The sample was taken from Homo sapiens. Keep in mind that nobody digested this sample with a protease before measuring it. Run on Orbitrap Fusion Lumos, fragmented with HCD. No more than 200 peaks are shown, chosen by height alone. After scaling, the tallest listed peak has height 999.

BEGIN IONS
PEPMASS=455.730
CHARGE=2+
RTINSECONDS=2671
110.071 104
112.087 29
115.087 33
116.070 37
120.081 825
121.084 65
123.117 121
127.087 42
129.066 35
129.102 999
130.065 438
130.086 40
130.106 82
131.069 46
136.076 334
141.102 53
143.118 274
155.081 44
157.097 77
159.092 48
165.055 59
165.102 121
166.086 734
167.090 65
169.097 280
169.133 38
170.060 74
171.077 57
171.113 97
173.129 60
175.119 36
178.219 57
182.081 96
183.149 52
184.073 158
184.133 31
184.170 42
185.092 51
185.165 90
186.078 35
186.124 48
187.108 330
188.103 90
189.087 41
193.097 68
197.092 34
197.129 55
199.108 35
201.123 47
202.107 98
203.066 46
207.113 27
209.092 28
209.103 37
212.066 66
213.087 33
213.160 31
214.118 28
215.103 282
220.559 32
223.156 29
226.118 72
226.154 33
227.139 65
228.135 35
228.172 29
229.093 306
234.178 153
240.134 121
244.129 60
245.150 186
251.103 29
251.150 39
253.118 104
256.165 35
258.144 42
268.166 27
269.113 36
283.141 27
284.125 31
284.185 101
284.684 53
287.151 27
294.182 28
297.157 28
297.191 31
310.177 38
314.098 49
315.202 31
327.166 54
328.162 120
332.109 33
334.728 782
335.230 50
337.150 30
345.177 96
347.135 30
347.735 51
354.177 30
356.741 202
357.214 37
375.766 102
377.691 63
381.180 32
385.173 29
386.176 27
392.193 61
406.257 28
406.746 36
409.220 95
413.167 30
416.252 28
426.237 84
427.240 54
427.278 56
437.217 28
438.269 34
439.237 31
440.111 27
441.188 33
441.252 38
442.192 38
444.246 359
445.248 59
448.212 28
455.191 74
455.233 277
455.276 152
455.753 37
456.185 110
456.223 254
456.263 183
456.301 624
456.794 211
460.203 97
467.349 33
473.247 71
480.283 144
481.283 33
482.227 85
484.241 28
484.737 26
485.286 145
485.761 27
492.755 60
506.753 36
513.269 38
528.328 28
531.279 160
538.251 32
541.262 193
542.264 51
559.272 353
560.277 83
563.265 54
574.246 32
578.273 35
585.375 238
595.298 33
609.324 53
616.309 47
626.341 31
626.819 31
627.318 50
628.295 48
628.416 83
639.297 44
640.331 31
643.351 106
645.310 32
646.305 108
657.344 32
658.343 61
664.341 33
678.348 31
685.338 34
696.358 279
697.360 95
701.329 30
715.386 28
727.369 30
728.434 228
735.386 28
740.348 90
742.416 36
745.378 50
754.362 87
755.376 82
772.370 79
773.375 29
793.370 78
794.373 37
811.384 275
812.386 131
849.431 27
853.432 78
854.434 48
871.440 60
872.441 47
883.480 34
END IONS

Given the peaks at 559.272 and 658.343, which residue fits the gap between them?
A difference of 99.071 is observed; it matches valine (V), residue mass 99.068.

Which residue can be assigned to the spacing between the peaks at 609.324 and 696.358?
With a residue mass of 87.032, serine (S) matches the gap of 87.034.

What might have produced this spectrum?
VDSEKVSF
Match confidence: 0.99

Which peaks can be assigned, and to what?
120.08: imm F, 121.08: imm F iso1, 166.09: y1, 167.09: y1 iso1, 187.11: a2, 197.09: b2-H2O, 215.10: b2, 253.12: y2, 284.13: b3-H2O, 297.19: internal-KVS-H2O, 314.10: internal-DSE-H2O, 315.20: internal-KVS, 327.17: internal-SEK-H2O, 332.11: internal-DSE, 345.18: internal-SEK, 357.21: internal-EKV, 413.17: b4-H2O, 444.25: internal-SEKV, 445.25: internal-SEKV iso1, 460.20: internal-DSEK, 480.28: y4, 481.28: y4 iso1, 531.28: a5, 541.26: b5-H2O, 542.26: b5-H2O iso1, 559.27: b5, 560.28: b5 iso1, 609.32: y5, 640.33: b6-H2O, 658.34: b6, 678.35: y6-H2O, 696.36: y6, 697.36: y6 iso1, 727.37: b7-H2O, 745.38: b7, 793.37: y7-H2O, 794.37: y7-H2O iso1, 811.38: y7, 812.39: y7 iso1

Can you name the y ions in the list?
y1, y2, y4, y5, y6 and y7.